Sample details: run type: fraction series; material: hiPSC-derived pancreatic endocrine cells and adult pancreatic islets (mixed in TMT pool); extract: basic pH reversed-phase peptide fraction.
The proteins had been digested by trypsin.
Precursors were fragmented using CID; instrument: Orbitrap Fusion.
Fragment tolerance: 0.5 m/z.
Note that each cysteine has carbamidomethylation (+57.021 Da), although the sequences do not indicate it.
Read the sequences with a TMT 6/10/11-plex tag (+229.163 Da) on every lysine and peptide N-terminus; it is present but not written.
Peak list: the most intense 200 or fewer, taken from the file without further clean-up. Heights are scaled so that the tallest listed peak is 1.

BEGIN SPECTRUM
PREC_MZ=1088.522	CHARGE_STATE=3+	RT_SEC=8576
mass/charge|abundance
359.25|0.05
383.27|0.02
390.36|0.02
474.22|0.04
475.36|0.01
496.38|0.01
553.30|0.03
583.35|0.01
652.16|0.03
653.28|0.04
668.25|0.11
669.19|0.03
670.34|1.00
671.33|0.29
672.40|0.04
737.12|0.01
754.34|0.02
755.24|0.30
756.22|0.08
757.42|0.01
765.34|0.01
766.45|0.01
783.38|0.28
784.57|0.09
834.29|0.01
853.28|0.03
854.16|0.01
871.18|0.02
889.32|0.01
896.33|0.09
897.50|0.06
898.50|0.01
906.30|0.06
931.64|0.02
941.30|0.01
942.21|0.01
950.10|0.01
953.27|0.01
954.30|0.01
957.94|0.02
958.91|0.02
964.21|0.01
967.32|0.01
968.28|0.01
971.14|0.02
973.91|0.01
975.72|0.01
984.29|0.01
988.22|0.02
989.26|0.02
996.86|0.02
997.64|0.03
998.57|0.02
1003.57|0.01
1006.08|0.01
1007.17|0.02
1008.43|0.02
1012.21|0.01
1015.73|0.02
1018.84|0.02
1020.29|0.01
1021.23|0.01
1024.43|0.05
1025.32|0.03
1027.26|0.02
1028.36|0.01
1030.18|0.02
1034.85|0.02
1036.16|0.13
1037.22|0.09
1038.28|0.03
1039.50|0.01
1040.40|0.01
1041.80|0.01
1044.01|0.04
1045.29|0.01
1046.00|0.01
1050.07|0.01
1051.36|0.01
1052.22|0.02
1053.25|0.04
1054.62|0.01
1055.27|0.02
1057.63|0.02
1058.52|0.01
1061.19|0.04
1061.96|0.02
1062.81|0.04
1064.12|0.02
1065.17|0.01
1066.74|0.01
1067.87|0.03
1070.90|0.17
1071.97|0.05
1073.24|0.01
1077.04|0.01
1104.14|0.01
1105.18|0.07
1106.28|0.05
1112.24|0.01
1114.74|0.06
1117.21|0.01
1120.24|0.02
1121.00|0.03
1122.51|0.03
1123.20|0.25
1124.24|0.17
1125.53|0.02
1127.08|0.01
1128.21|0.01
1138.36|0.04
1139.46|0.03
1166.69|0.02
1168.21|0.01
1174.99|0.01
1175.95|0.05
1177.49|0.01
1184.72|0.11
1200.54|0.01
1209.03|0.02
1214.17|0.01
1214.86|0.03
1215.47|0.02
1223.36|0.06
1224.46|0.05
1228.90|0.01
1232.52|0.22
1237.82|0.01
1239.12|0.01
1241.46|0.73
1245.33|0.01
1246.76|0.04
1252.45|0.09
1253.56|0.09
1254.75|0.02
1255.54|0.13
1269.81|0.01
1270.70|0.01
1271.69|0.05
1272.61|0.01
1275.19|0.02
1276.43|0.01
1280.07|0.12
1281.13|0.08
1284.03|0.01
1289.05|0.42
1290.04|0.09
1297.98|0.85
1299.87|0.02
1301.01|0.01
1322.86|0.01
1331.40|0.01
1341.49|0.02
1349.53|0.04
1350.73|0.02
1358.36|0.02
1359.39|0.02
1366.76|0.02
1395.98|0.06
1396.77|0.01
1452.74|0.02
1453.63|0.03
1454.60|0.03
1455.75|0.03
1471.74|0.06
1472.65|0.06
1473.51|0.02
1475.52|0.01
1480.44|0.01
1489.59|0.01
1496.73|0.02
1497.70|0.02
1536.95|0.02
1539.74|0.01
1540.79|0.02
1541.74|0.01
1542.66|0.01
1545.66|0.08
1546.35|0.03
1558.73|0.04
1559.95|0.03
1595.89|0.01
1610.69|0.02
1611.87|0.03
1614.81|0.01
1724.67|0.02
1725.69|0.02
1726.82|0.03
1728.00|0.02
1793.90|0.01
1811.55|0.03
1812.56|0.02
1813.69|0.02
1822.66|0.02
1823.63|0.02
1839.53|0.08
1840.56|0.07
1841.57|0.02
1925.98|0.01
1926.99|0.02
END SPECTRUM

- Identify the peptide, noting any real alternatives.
  #1 CYDSPPSSPEM[+15.9949]NNSSINNQLLPVDAIR (confidence 0.99)

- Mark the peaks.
  359.25,y3+
474.22,y4+
670.34,y6+
783.38,y7+
896.33,y8+
1024.43,y9+
1252.45,y11+
1452.74,y13+
957.94,y17++
1070.90,y19++
1255.54,y23++
668.25,b3+
755.24,b4+
1036.16,b7+
1123.20,b8+
1349.53,b10+
1610.69,b12+
1811.55,b14+
906.30,b14++
1184.72,b19++
1241.46,b20++
1297.98,b21++
1545.66,b26++
652.16,y6-H2O+
1232.52,b20-H2O++ or b20-NH3++
1289.05,b21-H2O++ or b21-NH3++
475.36,y4+ isotope
669.19,b3+ isotope
671.33,y6+ isotope
756.22,b4+ isotope
784.57,y7+ isotope
897.50,y8+ isotope
1025.32,y9+ isotope
1037.22,b7+ isotope
1124.24,b8+ isotope
1253.56,y11+ isotope
1350.73,b10+ isotope
1611.87,b12+ isotope
1812.56,b14+ isotope

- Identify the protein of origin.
  Protein PALS2 (PALS2, Q9NZW5), residues 103 to 129.

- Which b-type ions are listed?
  b3, b4, b7, b8, b10, b12, b14, b19, b20, b21 and b26.

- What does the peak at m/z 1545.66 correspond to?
  m/z 1545.66 represents b26++, namely the first 26 residues (CYDSPPSSPEMNNSSINNQLLPVDAI), charge 2+.